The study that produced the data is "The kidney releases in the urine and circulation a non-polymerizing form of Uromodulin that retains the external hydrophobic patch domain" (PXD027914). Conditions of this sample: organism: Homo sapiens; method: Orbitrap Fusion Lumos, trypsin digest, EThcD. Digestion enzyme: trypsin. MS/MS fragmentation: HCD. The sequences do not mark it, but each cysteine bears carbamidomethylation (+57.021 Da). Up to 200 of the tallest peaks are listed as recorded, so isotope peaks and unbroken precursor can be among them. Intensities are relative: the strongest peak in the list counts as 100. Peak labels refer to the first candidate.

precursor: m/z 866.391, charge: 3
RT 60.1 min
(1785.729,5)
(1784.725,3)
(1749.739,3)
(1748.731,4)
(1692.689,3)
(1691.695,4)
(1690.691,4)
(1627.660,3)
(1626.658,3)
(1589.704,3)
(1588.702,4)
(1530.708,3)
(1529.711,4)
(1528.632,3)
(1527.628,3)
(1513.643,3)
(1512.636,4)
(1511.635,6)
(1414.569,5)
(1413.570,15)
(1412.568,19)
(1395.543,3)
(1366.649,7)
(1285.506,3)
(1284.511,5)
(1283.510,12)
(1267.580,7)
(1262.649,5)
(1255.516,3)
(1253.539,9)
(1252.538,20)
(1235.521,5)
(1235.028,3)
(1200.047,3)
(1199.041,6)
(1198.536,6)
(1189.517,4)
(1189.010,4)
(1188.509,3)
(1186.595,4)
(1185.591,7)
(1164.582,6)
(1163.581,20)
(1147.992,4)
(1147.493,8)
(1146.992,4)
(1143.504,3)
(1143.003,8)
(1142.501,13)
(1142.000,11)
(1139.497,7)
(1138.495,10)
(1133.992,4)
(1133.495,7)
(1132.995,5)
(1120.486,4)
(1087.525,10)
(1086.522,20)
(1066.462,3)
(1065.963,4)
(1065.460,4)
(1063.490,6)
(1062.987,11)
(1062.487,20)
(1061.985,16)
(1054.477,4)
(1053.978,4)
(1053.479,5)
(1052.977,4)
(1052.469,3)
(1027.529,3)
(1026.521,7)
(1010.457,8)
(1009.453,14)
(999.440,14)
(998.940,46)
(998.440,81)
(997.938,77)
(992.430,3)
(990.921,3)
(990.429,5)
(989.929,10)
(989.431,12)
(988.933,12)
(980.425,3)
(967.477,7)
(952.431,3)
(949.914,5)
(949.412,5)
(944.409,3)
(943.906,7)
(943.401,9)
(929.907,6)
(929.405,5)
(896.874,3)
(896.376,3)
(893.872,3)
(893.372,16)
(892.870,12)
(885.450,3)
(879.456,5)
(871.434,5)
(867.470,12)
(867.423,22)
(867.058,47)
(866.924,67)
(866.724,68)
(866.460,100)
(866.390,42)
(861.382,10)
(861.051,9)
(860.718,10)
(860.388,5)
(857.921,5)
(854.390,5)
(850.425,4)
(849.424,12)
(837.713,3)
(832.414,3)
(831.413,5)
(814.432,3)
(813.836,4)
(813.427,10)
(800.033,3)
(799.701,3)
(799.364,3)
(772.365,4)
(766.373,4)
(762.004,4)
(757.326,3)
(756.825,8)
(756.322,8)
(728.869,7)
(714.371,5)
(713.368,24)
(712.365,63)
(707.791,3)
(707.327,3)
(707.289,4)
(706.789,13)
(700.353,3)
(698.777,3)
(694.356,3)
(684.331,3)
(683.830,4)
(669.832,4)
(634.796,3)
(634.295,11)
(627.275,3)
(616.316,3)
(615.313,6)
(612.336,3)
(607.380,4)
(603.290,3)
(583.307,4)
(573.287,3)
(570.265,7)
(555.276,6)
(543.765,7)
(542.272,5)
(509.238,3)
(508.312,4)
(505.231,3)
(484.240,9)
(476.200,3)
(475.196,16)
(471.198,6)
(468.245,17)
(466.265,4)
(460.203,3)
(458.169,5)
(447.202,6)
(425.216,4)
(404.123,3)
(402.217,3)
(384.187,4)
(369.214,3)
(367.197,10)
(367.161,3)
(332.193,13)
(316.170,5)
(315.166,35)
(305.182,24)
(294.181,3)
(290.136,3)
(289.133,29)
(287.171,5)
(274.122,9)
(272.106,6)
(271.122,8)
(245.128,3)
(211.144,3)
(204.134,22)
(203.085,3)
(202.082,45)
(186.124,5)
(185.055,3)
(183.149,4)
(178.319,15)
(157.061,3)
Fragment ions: 204.13 (y2 +GK), 305.18 (y3 +T), 468.25 (y4 +Y), 615.31 (y5 +F), 712.37 (y6 +P), 849.42 (y7 +H), 425.22 (y7++), 1009.45 (y8 +C), 505.23 (y8++), 1138.50 (y9 +E), 1252.54 (y10 +N), 1412.57 (y11 +C), 706.79 (y11++), 1511.64 (y12 +V), 756.32 (y12++), 1626.66 (y13 +D), 813.84 (y13++), 1784.73 (y15 +GT), 892.87 (y15++), 949.41 (y16++ +L), 997.94 (y17++ +P), 1061.99 (y18++ +K), 1142.00 (y19++ +C), 1198.54 (y20++ +L), 799.36 (y20+++), 202.08 (b2 +SN), 315.17 (b3 +L), 475.20 (b4 +C), 603.29 (b5 +K), 813.43 (b7 +PL), 1086.52 (b10 +GTD), 543.77 (b10++), 1185.59 (b11 +V), 1588.70 (b14 +CNE), 1748.73 (b15 +C), 943.40 (b16++ +H), 1065.46 (b18++ +PF), 1146.99 (b19++ +Y), 186.12 (y2-H2O), 694.36 (y6-H2O), 831.41 (y7-H2O), 992.43 (y8-NH3), 1120.49 (y9-H2O), 1235.52 (y10-NH3), 1395.54 (y11-NH3), 988.93 (y17-H2O++), 1133.00 (y19-H2O++), 1133.50 (y19-NH3++), 185.06 (b2-NH3), 458.17 (b4-NH3), 1188.51 (b20-H2O++), 287.17 (a3), 447.20 (a4), 860.39 (precursor-H2O+++), 860.72 (precursor-NH3+++), 866.39 (precursor+++), 183.15 (internal-PL-CO), 211.14 (internal-PL), 245.13 (internal-PF), 274.12 (internal-LC), 289.13 (internal-CK), 369.21 (internal-PLGT), 402.22 (internal-LCK), 404.12 (internal-CNE), 484.24 (internal-PLGTD), 509.24 (internal-PFYT), 583.31 (internal-PLGTDV), 203.09 (b2 isotope), 290.14 (internal-CK isotope), 316.17 (b3 isotope), 476.20 (b4 isotope), 616.32 (y5 isotope), 707.29 (y11++ isotope), 707.79 (y11++ 2nd isotope), 713.37 (y6 isotope), 714.37 (y6 2nd isotope), 756.83 (y12++ isotope), 757.33 (y12++ 2nd isotope), 799.70 (y20+++ isotope), 800.03 (y20+++ 2nd isotope), 814.43 (b7 isotope), 832.41 (y7-H2O isotope), 850.43 (y7 isotope), 861.05 (precursor-NH3+++ isotope), 861.38 (precursor-NH3+++ 2nd isotope), 866.72 (precursor+++ isotope), 867.06 (precursor+++ 2nd isotope), 893.37 (y15++ isotope), 893.87 (y15++ 2nd isotope), 943.91 (b16++ isotope), 944.41 (b16++ 2nd isotope), 949.91 (y16++ isotope), 989.43 (y17-H2O++ isotope), 989.93 (y17-H2O++ 2nd isotope), 990.43 (y17-H2O++ 3rd isotope), 998.44 (y17++ isotope), 998.94 (y17++ 2nd isotope), 999.44 (y17++ 3rd isotope), 1010.46 (y8 isotope), 1062.49 (y18++ isotope), 1062.99 (y18++ 2nd isotope), 1063.49 (y18++ 3rd isotope), 1065.96 (b18++ isotope), 1066.46 (b18++ 2nd isotope), 1087.53 (b10 isotope), 1133.99 (y19-NH3++ isotope), 1139.50 (y9 isotope), 1142.50 (y19++ isotope), 1143.00 (y19++ 2nd isotope), 1143.50 (y19++ 3rd isotope), 1147.49 (b19++ isotope), 1147.99 (b19++ 2nd isotope), 1186.60 (b11 isotope), 1189.01 (b20-H2O++ isotope), 1189.52 (b20-H2O++ 2nd isotope), 1199.04 (y20++ isotope), 1253.54 (y10 isotope), 1413.57 (y11 isotope), 1414.57 (y11 2nd isotope), 1512.64 (y12 isotope), 1513.64 (y12 2nd isotope), 1589.70 (b14 isotope), 1627.66 (y13 isotope), 1749.74 (b15 isotope), 1785.73 (y15 isotope)
Best match: SNLCKPLGTDVCNECHPFYTGK
Match confidence: 99%
Cleavages seen: 18 of 21
Measured neutral mass: 2596.151 Da
Order taken from the database: S1-N2, G8-T9, G21-K22
Probable second peptide in the scan: FEGHVHFLGQDVYGK (2+), giving 367.20 (y3), 466.27 (y4), 471.20 (b4), 570.27 (b5), 707.33 (b6), 766.37 (y7), 854.39 (b7), 879.46 (y8), 967.48 (b8), 1026.52 (y9), 1163.58 (y10), 1262.65 (y11), 1267.58 (b11), 1366.65 (b12), 1529.71 (b13)